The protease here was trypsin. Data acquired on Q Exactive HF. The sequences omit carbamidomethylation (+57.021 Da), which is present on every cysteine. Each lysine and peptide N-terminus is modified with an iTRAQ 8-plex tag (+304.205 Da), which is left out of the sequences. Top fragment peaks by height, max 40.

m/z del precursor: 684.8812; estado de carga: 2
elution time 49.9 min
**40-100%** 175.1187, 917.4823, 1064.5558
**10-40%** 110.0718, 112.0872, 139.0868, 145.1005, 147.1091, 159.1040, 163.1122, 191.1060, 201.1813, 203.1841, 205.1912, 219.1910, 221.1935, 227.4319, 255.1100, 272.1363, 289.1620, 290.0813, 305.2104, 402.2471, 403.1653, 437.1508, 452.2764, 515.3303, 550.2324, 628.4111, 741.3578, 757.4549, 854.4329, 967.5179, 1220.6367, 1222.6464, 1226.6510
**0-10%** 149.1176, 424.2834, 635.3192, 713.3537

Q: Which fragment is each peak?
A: 112.0872 (Imm-R-NH3), 175.1187 (y1), 272.1363 (y2-NH3), 289.1620 (y2), 290.0813 (CE internal), 305.2104 (intact tag), 402.2471 (y3), 403.1653 (CEL internal), 424.2834 (a1), 452.2764 (b1), 515.3303 (y4), 628.4111 (y5), 713.3537 (a3), 741.3578 (b3), 757.4549 (y6), 854.4329 (b4), 917.4823 (y7), 967.5179 (b5)

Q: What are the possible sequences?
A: FCELLINR (99%)

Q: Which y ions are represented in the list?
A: y1, y2, y3, y4, y5, y6 and y7.

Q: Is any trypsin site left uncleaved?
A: None were missed.

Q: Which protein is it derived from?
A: Ankyrin repeat and KH domain containing 1 (ANKHD1, A0A452ETS7), residues 1302 to 1309.